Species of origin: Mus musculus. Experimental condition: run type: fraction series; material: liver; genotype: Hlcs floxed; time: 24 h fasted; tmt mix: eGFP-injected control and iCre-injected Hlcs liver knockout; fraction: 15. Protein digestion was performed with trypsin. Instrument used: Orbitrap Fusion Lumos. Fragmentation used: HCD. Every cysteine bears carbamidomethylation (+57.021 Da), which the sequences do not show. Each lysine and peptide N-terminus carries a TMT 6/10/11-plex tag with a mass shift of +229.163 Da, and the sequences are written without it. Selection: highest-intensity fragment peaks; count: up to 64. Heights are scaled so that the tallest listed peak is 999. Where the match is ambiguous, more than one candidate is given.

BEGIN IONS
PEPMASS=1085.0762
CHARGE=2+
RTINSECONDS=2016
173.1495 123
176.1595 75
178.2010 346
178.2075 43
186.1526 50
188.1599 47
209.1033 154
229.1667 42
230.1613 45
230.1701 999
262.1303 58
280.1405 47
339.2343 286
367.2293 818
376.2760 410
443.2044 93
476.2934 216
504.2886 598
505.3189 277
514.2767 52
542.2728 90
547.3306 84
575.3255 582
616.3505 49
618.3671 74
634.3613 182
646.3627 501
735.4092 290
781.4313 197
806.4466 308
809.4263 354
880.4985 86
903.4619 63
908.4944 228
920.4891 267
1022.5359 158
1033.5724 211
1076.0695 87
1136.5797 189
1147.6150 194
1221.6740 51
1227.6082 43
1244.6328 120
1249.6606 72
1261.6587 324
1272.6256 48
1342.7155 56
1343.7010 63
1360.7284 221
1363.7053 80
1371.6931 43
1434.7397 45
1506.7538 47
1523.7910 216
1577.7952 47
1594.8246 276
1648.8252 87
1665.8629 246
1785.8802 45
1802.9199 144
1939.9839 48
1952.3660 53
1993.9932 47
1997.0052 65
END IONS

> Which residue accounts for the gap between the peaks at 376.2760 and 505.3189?
For a gap of 129.0429, the match is glutamate (E), with residue mass 129.0426.

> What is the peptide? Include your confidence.
HHAAYVNNLNATEEK
Match confidence: almost certain

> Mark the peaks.
internal-HA (209.1033) | intact tag (230.1701) | internal-HAA (280.1405) | a1 (339.2343) | b1 (367.2293) | y1 (376.2760) | internal-HAAY (443.2044) | a2 (476.2934) | b2 (504.2886) | y2 (505.3189) | a3 (547.3306) | b3 (575.3255) | y3-H2O (616.3505) | a4 (618.3671) | y3 (634.3613) | b4 (646.3627) | y4 (735.4092) | a5 (781.4313) | y5 (806.4466) | b5 (809.4263) | a6 (880.4985) | y6-NH3 (903.4619) | b6 (908.4944) | y6 (920.4891) | b7 (1022.5359) | y7 (1033.5724) | prec-H2O 2+ (1076.0695) | b8 (1136.5797) | y8 (1147.6150) | a9 (1221.6740) | y9-NH3 (1244.6328) | b9 (1249.6606) | y9 (1261.6587) | y10-H2O (1342.7155) | y10-NH3 (1343.7010) | y10 (1360.7284) | b10 (1363.7053) | b11 (1434.7397) | y11-NH3 (1506.7538) | y11 (1523.7910) | y12-NH3 (1577.7952) | y12 (1594.8246) | y13-NH3 (1648.8252) | y13 (1665.8629) | y14 (1802.9199)

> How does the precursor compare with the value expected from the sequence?
-0.1 ppm, based on a calculated m/z of 1085.0763.

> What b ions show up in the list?
b1, b2, b3, b4, b5, b6, b7, b8, b9, b10 and b11.